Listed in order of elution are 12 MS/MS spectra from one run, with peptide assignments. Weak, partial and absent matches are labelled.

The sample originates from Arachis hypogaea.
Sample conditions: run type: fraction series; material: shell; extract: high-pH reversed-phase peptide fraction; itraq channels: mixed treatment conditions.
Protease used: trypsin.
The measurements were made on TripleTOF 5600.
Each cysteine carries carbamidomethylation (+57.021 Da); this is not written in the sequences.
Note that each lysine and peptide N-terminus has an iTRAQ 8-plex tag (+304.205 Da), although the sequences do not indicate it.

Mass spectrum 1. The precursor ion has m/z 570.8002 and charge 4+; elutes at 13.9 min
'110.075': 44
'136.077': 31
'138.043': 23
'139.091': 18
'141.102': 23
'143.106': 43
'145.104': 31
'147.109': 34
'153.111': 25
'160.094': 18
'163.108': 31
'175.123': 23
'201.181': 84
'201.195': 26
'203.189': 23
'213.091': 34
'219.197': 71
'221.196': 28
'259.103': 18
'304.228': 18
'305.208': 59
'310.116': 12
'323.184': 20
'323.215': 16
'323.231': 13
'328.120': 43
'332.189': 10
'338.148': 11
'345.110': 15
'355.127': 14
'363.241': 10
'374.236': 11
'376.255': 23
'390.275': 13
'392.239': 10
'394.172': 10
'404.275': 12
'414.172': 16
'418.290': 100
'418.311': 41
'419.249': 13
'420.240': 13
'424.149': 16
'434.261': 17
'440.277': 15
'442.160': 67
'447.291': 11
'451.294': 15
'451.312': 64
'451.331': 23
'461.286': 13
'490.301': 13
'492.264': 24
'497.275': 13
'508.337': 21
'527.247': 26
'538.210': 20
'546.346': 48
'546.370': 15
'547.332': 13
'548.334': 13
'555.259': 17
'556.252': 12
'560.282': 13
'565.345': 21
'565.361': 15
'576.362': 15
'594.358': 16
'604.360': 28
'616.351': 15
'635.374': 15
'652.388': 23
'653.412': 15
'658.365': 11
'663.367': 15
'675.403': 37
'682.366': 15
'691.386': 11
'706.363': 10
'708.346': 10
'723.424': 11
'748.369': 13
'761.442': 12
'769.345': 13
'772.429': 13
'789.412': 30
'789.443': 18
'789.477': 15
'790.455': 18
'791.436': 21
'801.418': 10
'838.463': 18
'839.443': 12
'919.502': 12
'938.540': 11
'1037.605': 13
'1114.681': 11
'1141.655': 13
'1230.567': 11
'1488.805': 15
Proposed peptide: IQENPDDNIVDASNK - 0.99
Theoretical neutral mass: 2279.1855 Da; Cleavages seen: 10 of 14; Stretches of unproven order: P5-N8, I9-V10
Marked peaks:
m/z 418.290: b1
m/z 451.312: y1
m/z 305.208: whole tag
m/z 546.346: b2
m/z 675.403: b3
m/z 652.388: y3
m/z 789.443: b4
m/z 838.463: y5
m/z 565.361: y2
m/z 635.374: y3-NH3
m/z 548.334: y2-NH3
m/z 772.429: b4-NH3
m/z 919.502: y6-H2O
m/z 761.442: a4
m/z 723.424: y4
m/z 658.365: b3-NH3
m/z 1230.567: b8

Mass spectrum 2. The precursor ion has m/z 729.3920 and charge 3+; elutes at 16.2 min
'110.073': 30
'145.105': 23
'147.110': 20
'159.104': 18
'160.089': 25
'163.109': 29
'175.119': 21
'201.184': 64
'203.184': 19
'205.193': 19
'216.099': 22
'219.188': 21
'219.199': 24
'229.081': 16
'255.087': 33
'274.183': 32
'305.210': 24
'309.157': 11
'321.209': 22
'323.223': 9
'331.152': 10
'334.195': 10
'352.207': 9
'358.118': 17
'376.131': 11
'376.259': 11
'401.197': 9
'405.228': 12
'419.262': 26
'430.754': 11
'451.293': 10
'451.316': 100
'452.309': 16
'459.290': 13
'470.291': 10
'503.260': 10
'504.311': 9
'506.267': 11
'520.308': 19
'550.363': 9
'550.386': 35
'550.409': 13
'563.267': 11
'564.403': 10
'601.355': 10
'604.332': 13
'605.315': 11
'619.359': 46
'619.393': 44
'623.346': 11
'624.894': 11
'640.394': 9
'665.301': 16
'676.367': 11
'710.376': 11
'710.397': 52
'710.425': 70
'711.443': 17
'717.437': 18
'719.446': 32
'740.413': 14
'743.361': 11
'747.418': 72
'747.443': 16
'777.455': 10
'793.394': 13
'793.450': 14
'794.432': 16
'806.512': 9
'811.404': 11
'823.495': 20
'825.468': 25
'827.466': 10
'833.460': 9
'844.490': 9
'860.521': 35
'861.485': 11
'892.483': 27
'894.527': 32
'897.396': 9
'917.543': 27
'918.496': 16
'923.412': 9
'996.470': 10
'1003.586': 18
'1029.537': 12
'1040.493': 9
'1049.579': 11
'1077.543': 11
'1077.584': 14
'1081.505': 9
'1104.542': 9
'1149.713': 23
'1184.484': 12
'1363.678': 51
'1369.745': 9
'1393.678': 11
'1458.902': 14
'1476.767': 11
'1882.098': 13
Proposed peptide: NTVQLGCSQAICVK - 0.99
Theoretical neutral mass: 2185.1809 Da; Cleavages seen: 11 of 13; Stretches of unproven order: V3-Q4, S8-Q9
Marked peaks:
m/z 451.316: y1
m/z 747.418: b4
m/z 710.425: y3
m/z 1363.678: b10
m/z 550.386: y2
m/z 860.521: b5
m/z 894.527: y5
m/z 917.543: b6
m/z 419.262: b1
m/z 305.210: whole tag
m/z 823.495: y4
m/z 520.308: b2
m/z 358.118: internal CSQ-H2O
m/z 1077.584: b7
m/z 376.131: internal CSQ
m/z 1476.767: b11
m/z 601.355: b3-H2O

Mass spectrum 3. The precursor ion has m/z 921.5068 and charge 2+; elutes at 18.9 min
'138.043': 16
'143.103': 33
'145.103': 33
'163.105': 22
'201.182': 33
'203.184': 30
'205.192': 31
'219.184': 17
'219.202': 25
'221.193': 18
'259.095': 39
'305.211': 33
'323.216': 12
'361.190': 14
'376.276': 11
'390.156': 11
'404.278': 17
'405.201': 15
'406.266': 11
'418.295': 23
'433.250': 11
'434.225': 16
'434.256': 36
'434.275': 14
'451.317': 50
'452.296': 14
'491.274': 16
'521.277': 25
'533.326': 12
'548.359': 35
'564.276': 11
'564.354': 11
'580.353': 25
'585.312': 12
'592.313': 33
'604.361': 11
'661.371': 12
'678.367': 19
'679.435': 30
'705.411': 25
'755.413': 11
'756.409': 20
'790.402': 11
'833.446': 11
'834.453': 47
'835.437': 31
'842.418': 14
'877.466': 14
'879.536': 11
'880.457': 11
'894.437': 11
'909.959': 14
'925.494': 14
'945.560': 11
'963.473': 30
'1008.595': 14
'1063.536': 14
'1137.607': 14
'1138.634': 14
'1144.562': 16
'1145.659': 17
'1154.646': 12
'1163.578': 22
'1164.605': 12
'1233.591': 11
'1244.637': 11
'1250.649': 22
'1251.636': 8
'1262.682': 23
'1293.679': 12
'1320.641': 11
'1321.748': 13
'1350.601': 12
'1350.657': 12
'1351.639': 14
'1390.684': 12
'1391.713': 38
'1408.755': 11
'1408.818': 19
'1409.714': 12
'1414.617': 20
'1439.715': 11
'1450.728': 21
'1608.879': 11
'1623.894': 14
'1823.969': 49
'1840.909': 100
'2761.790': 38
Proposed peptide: ESALEETVVEK - 0.99
Theoretical neutral mass: 1841.0243 Da; Cleavages seen: 9 of 10; Stretches of unproven order: T7-V8
Marked peaks:
m/z 451.317: y1
m/z 834.453: b5
m/z 1391.713: b10
m/z 434.256: b1
m/z 592.313: b3
m/z 305.211: whole tag
m/z 679.435: y3
m/z 580.353: y2
m/z 521.277: b2
m/z 705.411: b4
m/z 1262.682: b9
m/z 1008.595: y6
m/z 1321.748: y9
m/z 661.371: y9++
m/z 406.266: a1
m/z 879.536: y5

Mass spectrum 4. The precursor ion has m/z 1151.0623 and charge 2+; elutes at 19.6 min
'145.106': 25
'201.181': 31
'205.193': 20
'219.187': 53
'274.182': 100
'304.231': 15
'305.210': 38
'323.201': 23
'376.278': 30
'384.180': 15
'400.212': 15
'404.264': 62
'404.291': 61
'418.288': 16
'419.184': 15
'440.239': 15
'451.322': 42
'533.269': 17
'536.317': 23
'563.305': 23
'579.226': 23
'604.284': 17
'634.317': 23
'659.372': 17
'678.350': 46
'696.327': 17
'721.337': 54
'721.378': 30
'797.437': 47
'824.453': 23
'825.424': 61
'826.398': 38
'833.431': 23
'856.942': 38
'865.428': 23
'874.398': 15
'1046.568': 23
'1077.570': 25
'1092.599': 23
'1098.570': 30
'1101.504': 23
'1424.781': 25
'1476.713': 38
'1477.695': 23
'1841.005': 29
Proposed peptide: VCGGFPSNTVTGVSTSGDVR - 0.90
Theoretical neutral mass: 2300.1374 Da; Cleavages seen: 7 of 19; Stretches of unproven order: V1-G4, P6-T9, V10-V13, S16-D18, V19-R20
Marked peaks:
m/z 274.182: y2
m/z 825.424: b5
m/z 721.337: y7
m/z 678.350: b4
m/z 1476.713: y15
m/z 305.210: whole tag
m/z 1077.570: y11
m/z 536.317: a2
m/z 634.317: y6
m/z 533.269: y5

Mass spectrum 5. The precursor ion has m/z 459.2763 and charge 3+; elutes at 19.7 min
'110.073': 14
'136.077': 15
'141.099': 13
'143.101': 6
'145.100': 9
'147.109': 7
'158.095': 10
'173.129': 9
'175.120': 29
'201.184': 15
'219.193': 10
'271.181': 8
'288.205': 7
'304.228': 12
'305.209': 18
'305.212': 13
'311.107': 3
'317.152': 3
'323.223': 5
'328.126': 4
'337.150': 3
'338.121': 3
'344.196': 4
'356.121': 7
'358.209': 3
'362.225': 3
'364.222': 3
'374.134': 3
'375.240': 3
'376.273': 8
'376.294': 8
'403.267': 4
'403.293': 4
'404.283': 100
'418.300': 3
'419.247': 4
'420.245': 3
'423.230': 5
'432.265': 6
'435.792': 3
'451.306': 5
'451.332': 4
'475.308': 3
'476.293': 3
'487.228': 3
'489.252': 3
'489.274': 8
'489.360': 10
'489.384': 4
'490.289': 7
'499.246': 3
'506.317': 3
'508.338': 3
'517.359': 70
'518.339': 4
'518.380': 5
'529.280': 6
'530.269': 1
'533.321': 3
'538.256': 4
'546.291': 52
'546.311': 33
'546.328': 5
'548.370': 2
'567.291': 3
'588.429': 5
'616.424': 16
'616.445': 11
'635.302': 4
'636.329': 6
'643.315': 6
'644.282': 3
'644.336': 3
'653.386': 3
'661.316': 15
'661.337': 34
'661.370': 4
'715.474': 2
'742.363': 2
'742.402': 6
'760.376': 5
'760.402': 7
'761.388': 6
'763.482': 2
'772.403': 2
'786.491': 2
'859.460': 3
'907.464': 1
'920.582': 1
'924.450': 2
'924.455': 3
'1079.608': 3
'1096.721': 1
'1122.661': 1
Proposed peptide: VLVVDGGGSLR - 0.99
Theoretical neutral mass: 1374.8138 Da; Cleavages seen: 10 of 10; Stretches of unproven order: none
Marked peaks:
m/z 404.283: b1
m/z 517.359: b2
m/z 546.291: y6
m/z 661.337: y7
m/z 175.120: y1
m/z 616.424: b3
m/z 305.212: whole tag
m/z 158.095: y1-NH3
m/z 271.181: y2-NH3
m/z 376.294: a1
m/z 489.274: y5
m/z 288.205: y2
m/z 760.402: y8
m/z 529.280: y6-NH3
m/z 643.315: y7-H2O
m/z 432.265: y4
m/z 742.402: y8-H2O
m/z 588.429: a3
m/z 375.240: y3
m/z 859.460: y9
m/z 358.209: y3-NH3

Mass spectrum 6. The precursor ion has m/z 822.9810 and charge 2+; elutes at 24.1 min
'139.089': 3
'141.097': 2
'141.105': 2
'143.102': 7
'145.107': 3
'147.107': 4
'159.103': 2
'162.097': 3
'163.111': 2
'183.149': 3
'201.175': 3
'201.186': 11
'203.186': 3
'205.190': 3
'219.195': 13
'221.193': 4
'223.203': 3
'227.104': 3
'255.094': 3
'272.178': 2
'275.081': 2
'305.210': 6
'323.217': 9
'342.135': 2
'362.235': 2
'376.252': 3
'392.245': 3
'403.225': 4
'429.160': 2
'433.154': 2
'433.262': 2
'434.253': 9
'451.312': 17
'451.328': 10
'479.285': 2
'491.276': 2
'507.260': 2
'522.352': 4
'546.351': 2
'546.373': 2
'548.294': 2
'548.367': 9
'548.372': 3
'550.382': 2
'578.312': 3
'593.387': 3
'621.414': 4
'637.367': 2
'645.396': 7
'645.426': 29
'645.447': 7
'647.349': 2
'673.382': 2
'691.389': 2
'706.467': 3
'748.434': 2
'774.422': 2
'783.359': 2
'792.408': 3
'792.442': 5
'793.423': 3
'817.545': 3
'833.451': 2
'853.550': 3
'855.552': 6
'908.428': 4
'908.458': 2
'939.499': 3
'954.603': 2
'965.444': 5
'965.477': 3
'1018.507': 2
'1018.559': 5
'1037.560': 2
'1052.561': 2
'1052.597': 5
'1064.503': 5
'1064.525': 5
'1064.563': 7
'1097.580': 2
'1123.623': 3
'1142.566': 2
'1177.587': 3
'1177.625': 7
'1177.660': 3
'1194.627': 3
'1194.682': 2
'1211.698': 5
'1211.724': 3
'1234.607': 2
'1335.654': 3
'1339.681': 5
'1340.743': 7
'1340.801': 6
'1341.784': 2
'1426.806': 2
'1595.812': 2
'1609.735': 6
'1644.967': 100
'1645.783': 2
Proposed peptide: EGSLTFLAAK - 0.90
Theoretical neutral mass: 1643.9708 Da; Cleavages seen: 9 of 9; Stretches of unproven order: none
Marked peaks:
m/z 1644.967: p
m/z 451.312: y1
m/z 434.253: b1
m/z 305.210: whole tag
m/z 792.442: b5
m/z 1052.597: b7
m/z 522.352: y2
m/z 593.387: y3
m/z 706.467: y4
m/z 578.312: b3
m/z 939.499: b6
m/z 1211.724: y9
m/z 853.550: y5
m/z 1123.623: b8
m/z 673.382: b4-H2O
m/z 1194.682: b9
m/z 491.276: b2
m/z 954.603: y6
m/z 691.389: b4
m/z 774.422: b5-H2O

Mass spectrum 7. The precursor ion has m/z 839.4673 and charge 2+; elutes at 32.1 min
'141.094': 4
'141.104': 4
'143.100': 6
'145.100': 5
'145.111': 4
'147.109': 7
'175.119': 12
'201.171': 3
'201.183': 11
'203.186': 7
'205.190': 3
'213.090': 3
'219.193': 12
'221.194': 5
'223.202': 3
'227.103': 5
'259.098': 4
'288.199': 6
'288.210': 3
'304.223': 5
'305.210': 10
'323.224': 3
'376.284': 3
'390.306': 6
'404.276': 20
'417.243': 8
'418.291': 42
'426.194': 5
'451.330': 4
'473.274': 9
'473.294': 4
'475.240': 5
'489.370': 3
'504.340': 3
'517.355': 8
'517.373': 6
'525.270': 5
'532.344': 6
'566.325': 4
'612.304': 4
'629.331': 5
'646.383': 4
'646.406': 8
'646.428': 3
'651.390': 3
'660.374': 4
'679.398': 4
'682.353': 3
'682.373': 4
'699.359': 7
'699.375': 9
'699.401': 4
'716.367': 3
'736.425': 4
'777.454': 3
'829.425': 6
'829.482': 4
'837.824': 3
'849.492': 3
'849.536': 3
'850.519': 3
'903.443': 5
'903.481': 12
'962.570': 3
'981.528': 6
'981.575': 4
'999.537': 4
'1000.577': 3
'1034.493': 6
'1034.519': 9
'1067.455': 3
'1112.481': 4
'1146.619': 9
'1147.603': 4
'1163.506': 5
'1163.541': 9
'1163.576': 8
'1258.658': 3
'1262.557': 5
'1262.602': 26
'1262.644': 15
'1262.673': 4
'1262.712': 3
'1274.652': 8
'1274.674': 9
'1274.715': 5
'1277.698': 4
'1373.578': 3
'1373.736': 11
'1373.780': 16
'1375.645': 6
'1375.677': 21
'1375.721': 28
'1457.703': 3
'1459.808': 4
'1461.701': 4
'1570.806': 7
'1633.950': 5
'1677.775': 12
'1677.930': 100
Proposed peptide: VQFGIISPDEIR - 0.50; alternatively VQFGILSPDEIR - 0.50
The sequence fits with Ile and with Leu.
Marked peaks, taking the likeliest candidate:
m/z 1677.930: p
m/z 404.276: b1
m/z 175.119: y1
m/z 1373.736: b10-NH3
m/z 305.210: whole tag
m/z 1274.674: y11
m/z 1146.619: y10
m/z 417.243: y3
m/z 288.199: y2
m/z 532.344: b2
m/z 981.528: y9-H2O
m/z 829.425: y7
m/z 629.331: y5
m/z 736.425: b4
m/z 999.537: y9
m/z 679.398: b3
m/z 612.304: y5-NH3
m/z 849.492: b5
m/z 376.284: a1
m/z 716.367: y6
m/z 504.340: a2

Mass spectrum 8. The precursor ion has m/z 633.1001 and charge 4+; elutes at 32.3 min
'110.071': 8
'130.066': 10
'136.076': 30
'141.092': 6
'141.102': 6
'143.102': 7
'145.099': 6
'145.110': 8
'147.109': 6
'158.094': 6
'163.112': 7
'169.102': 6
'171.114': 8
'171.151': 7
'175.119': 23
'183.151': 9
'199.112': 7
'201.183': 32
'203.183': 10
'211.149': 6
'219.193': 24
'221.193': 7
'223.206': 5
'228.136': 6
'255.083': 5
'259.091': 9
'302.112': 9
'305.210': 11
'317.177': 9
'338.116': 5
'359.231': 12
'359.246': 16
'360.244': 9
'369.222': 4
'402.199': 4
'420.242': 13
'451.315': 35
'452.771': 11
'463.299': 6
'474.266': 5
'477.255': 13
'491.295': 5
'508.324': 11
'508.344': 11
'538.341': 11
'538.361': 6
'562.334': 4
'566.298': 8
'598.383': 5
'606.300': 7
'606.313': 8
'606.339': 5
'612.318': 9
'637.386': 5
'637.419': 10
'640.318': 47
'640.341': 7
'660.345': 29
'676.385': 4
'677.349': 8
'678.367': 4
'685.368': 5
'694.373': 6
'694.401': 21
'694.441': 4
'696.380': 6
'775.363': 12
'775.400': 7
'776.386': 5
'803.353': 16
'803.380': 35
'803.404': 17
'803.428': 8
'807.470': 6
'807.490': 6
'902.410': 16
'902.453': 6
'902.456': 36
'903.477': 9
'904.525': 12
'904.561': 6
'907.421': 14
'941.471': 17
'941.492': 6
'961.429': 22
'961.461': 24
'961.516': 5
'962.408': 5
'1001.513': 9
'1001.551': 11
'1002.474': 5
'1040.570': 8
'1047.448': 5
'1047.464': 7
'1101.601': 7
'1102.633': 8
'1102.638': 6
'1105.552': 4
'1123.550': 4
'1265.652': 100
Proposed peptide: SSSFIDVINPATQEVVSK - 0.90
Theoretical neutral mass: 2528.3947 Da; Cleavages seen: 6 of 17; Stretches of unproven order: S1-S3, F4-D6, I8-V15
Marked peaks:
m/z 451.315: y1
m/z 305.210: whole tag
m/z 538.341: y2
m/z 637.419: y3
m/z 566.298: b3
m/z 1040.570: b7
m/z 941.492: b6
Probable second peptide in the scan: DGYYVVVGGITPTPLGEGK, charge 4, m/z 633.35; its peaks: b2 477.255, b3 640.318, y4 694.401, b4 803.380, y5 807.490, b5 902.453, y8 1102.638

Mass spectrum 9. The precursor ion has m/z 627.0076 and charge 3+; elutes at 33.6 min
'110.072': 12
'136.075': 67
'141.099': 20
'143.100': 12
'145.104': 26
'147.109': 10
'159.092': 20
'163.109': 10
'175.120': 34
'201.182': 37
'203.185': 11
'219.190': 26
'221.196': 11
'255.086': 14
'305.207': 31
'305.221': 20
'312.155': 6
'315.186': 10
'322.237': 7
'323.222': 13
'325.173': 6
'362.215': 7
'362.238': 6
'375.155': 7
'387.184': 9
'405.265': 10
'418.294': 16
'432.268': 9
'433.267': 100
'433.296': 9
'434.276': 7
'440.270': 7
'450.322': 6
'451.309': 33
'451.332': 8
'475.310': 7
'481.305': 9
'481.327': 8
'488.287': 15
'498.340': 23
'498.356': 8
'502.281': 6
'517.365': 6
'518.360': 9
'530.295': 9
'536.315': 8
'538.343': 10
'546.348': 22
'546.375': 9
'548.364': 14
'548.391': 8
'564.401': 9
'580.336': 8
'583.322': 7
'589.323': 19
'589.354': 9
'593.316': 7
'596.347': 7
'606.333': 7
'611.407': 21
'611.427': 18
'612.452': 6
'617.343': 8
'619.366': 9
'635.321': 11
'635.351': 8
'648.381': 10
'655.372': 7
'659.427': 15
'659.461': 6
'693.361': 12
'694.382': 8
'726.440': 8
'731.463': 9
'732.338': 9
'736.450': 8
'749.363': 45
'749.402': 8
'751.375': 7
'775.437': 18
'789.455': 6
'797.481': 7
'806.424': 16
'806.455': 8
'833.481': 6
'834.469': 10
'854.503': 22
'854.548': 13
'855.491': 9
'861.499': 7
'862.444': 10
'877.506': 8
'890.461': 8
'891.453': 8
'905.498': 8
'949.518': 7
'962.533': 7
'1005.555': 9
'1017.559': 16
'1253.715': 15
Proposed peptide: QILAMQDSVTALER - 0.99
Theoretical neutral mass: 1878.0188 Da; Cleavages seen: 8 of 13; Stretches of unproven order: A4-Q6, S8-V9, A11-E13
Marked peaks:
m/z 433.267: b1
m/z 175.120: y1
m/z 546.348: b2
m/z 589.323: y5
m/z 775.437: y7
m/z 488.287: y4
m/z 659.427: b3
m/z 518.360: a2
m/z 890.461: y8

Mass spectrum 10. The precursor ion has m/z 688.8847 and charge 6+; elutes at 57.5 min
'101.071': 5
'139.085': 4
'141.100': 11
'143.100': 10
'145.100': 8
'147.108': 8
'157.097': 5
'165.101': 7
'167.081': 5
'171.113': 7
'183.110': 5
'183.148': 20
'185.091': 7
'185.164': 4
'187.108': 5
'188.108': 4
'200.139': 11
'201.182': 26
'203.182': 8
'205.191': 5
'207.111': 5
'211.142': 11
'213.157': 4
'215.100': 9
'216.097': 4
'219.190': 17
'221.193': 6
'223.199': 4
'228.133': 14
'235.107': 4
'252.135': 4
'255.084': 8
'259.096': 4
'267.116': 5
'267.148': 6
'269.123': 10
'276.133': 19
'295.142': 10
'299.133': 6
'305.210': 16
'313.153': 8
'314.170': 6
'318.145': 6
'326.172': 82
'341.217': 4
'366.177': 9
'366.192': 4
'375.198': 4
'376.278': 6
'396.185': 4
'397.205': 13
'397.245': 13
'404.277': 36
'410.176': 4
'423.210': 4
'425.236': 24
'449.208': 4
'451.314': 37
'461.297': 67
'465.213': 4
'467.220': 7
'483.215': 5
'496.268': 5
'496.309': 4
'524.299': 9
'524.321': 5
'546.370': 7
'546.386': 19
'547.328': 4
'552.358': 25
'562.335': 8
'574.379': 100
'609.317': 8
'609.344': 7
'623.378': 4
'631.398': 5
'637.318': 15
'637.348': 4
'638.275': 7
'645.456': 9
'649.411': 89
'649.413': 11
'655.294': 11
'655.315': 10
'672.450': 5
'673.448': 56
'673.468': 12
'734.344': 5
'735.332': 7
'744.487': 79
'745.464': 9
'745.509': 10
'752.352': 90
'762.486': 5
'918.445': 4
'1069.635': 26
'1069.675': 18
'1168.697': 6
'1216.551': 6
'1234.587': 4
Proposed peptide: VGLVAPIDVVVPPGNTGLDPSQTSFFQVLNIPTK - 0.90
Theoretical neutral mass: 4127.3132 Da; Cleavages seen: 11 of 33; Stretches of unproven order: P6-D8, V10-N30
Marked peaks:
m/z 574.379: b3
m/z 744.487: b5
m/z 461.297: b2
m/z 673.448: b4
m/z 451.314: y1
m/z 404.277: b1
m/z 1069.635: b8
m/z 552.358: y2
m/z 425.236: internal PIDV
m/z 546.386: a3
m/z 305.210: whole tag
m/z 397.205: internal APID
m/z 649.413: y3
m/z 269.123: internal PGN
m/z 524.299: internal PIDVV
m/z 745.464: y4-NH3
m/z 645.456: a4
m/z 467.220: internal PPGNT
m/z 1168.697: b9
m/z 314.170: internal DVV
m/z 376.278: a1
m/z 631.398: y3-H2O
m/z 101.071: imm. Q
m/z 762.486: y4
m/z 375.198: internal FQV
m/z 341.217: internal QVL

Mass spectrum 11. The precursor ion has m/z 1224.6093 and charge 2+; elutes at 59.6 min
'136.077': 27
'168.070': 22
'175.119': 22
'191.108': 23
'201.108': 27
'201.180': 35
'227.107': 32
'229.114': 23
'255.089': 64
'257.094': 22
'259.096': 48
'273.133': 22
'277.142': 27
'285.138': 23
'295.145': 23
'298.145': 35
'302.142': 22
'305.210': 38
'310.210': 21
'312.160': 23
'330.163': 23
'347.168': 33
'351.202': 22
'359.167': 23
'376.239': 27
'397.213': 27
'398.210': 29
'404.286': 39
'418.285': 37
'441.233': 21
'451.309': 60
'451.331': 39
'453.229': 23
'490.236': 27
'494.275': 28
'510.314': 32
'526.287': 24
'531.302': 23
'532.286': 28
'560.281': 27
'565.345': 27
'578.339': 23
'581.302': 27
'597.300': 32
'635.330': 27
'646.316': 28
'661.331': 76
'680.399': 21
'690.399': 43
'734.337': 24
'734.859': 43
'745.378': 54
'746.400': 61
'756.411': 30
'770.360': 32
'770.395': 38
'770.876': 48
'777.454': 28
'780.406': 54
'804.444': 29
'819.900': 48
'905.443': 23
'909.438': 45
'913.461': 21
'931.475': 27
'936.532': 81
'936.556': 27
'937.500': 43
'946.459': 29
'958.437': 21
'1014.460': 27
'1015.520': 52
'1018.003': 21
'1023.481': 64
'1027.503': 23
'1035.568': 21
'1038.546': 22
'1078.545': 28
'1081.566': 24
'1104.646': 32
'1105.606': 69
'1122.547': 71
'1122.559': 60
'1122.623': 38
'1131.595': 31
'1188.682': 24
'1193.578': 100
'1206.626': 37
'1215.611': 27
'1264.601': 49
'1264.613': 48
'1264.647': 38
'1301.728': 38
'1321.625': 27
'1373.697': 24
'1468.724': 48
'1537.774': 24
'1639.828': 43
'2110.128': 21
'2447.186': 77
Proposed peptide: VSSSDEGGVAAGFAVLDSVYLT - 0.90
Theoretical neutral mass: 2447.2375 Da; Cleavages seen: 9 of 21; Stretches of unproven order: S4-D5, G12-F13, A14-T22
Marked peaks:
m/z 1193.578: b10
m/z 1023.481: b8
m/z 1122.559: b9
m/z 780.406: b5
m/z 1468.724: b13
m/z 909.438: b6
m/z 404.286: b1
m/z 1264.647: b11
m/z 136.077: imm. Y
m/z 1215.611: p-H2O++
m/z 578.339: b3

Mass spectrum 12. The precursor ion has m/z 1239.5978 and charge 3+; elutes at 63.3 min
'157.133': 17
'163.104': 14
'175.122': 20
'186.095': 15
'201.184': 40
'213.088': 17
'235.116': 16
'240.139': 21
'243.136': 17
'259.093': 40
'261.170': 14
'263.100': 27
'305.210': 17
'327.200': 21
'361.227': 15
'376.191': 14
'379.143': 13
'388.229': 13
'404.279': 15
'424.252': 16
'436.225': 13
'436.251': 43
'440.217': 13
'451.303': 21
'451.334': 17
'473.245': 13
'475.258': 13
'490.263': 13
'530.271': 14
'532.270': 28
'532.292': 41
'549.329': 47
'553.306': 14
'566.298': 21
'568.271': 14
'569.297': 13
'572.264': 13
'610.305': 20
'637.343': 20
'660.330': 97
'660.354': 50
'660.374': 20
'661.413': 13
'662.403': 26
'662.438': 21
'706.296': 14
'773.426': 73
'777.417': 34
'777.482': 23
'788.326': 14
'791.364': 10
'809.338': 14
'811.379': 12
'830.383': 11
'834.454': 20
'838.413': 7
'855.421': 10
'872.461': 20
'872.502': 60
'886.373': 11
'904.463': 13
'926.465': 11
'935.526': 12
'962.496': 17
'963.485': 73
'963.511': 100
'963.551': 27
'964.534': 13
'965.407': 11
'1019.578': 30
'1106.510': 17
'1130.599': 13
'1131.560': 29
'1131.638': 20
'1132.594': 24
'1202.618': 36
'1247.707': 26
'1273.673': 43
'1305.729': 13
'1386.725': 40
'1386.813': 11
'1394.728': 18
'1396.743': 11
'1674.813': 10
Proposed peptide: MLIDGEPAAALEEEATDFDFDLFVIGAGSGGVR - 0.90
Theoretical neutral mass: 3715.8234 Da; Cleavages seen: 15 of 32; Stretches of unproven order: I3-G5, P7-A9, L11-D19, F20-L22, G26-A27, G30-V32
Marked peaks:
m/z 963.511: b6
m/z 963.485: y19-H2O++
m/z 773.426: y9
m/z 872.502: y10
m/z 660.354: y8
m/z 549.329: b2
m/z 436.251: b1
m/z 1273.673: b10
m/z 532.292: y6
m/z 1202.618: b9
m/z 1019.578: y11
m/z 327.200: internal AAAL
m/z 175.122: y1
m/z 834.454: b5
m/z 1394.728: y14
m/z 305.210: whole tag
m/z 424.252: internal PAAAL
m/z 475.258: y5
m/z 388.229: y4